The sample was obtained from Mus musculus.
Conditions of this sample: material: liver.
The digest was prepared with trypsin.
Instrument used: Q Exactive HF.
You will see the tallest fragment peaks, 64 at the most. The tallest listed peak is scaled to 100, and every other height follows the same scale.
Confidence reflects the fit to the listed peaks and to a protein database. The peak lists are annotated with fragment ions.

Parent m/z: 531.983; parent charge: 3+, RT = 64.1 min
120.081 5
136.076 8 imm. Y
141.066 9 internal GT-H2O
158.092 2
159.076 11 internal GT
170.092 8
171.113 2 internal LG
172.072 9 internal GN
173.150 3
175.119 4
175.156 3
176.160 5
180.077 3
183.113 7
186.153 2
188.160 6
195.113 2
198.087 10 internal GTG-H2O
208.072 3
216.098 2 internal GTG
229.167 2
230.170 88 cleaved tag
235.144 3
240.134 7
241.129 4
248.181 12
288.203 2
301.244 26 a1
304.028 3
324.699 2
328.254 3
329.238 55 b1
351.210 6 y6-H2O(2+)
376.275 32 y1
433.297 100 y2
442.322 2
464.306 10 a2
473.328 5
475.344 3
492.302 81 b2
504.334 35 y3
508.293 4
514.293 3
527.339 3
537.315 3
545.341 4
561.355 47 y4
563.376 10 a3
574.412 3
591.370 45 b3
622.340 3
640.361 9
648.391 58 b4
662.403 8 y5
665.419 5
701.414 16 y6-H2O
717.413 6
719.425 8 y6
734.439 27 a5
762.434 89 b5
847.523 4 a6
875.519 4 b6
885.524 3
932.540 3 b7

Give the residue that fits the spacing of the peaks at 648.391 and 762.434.
The spacing comes out at 114.043. That corresponds to asparagine (N), residue mass 114.043.

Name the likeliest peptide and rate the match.
1) [TMT6plex]-VYVGNLGTGAGK[TMT6plex]: high, 99%

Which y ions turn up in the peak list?
y1, y2, y3, y4, y5 and y6.